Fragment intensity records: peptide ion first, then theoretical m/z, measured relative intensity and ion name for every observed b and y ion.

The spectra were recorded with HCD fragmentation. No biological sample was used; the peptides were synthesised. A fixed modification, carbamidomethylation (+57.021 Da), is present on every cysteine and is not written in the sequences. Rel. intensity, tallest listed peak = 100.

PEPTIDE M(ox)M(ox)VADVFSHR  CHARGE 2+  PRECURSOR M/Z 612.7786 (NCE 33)
peak_mz:175.119 int:28 annotation:y1
peak_mz:295.078 int:41 annotation:b2
peak_mz:312.178 int:6 annotation:y2
peak_mz:323.177 int:2 annotation:y5++
peak_mz:394.146 int:15 annotation:b3
peak_mz:399.210 int:13 annotation:y3
peak_mz:416.209 int:2 annotation:y7++
peak_mz:465.184 int:3 annotation:b4
peak_mz:539.261 int:5 annotation:y9++
peak_mz:546.278 int:27 annotation:y4
peak_mz:580.211 int:5 annotation:b5
peak_mz:645.347 int:39 annotation:y5
peak_mz:760.374 int:47 annotation:y6
peak_mz:831.411 int:100 annotation:y7
peak_mz:930.479 int:70 annotation:y8
peak_mz:1077.515 int:5 annotation:y9

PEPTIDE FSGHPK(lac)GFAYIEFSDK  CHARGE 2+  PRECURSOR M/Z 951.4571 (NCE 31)
peak_mz:147.113 int:46 annotation:y1
peak_mz:262.140 int:39 annotation:y2
peak_mz:349.172 int:58 annotation:y3
peak_mz:429.188 int:100 annotation:b4
peak_mz:496.240 int:59 annotation:y4
peak_mz:501.246 int:1 annotation:b9++
peak_mz:526.241 int:7 annotation:b5
peak_mz:560.271 int:2 annotation:y9++
peak_mz:582.777 int:6 annotation:b10++
peak_mz:625.283 int:43 annotation:y5
peak_mz:639.319 int:10 annotation:b11++
peak_mz:688.840 int:2 annotation:y11++
peak_mz:703.841 int:1 annotation:b12++
peak_mz:726.357 int:23 annotation:b6
peak_mz:737.367 int:41 annotation:y12++
peak_mz:738.367 int:29 annotation:y6
peak_mz:783.378 int:8 annotation:b7
peak_mz:805.896 int:6 annotation:y13++
peak_mz:820.891 int:1 annotation:b14++
peak_mz:834.407 int:7 annotation:y14++
peak_mz:877.923 int:4 annotation:y15++
peak_mz:901.430 int:14 annotation:y7
peak_mz:930.447 int:10 annotation:b8
peak_mz:972.467 int:12 annotation:y8
peak_mz:1001.484 int:25 annotation:b9
peak_mz:1119.536 int:6 annotation:y9
peak_mz:1164.547 int:35 annotation:b10
peak_mz:1176.557 int:27 annotation:y10
peak_mz:1277.631 int:17 annotation:b11
peak_mz:1376.673 int:12 annotation:y11
peak_mz:1406.674 int:26 annotation:b12
peak_mz:1473.726 int:78 annotation:y12
peak_mz:1553.742 int:6 annotation:b13
peak_mz:1667.806 int:1 annotation:y14
peak_mz:1755.801 int:3 annotation:b15

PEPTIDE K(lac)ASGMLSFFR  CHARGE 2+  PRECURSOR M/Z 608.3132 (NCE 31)
peak_mz:175.119 int:100 annotation:y1
peak_mz:272.160 int:49 annotation:b2
peak_mz:322.187 int:5 annotation:y2
peak_mz:359.193 int:25 annotation:b3
peak_mz:416.214 int:12 annotation:b4
peak_mz:469.256 int:23 annotation:y3
peak_mz:508.255 int:11 annotation:y9++
peak_mz:556.288 int:2 annotation:y4
peak_mz:669.372 int:14 annotation:y5
peak_mz:747.371 int:3 annotation:b7
peak_mz:800.412 int:9 annotation:y6
peak_mz:857.434 int:16 annotation:y7
peak_mz:944.466 int:42 annotation:y8
peak_mz:1015.503 int:10 annotation:y9

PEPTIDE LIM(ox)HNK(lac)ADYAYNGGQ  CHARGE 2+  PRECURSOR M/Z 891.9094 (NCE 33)
peak_mz:147.076 int:100 annotation:y1
peak_mz:204.098 int:41 annotation:y2
peak_mz:227.175 int:8 annotation:b2
peak_mz:261.119 int:40 annotation:y3
peak_mz:375.162 int:29 annotation:y4
peak_mz:506.250 int:22 annotation:b8++
peak_mz:538.226 int:21 annotation:y5
peak_mz:587.782 int:10 annotation:b9++
peak_mz:625.313 int:16 annotation:b5
peak_mz:825.429 int:46 annotation:b6
peak_mz:896.466 int:28 annotation:b7
peak_mz:1011.493 int:62 annotation:b8
peak_mz:1174.556 int:39 annotation:b9
peak_mz:1245.593 int:66 annotation:b10

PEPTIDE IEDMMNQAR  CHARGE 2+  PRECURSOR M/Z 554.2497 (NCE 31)
peak_mz:175.119 int:25 annotation:y1
peak_mz:243.134 int:31 annotation:b2
peak_mz:246.156 int:6 annotation:y2
peak_mz:358.161 int:31 annotation:b3
peak_mz:374.215 int:6 annotation:y3
peak_mz:375.673 int:1 annotation:y6++
peak_mz:433.186 int:1 annotation:y7++
peak_mz:488.258 int:35 annotation:y4
peak_mz:489.201 int:2 annotation:b4
peak_mz:619.298 int:32 annotation:y5
peak_mz:620.242 int:1 annotation:b5
peak_mz:750.339 int:32 annotation:y6
peak_mz:865.365 int:100 annotation:y7
peak_mz:994.408 int:40 annotation:y8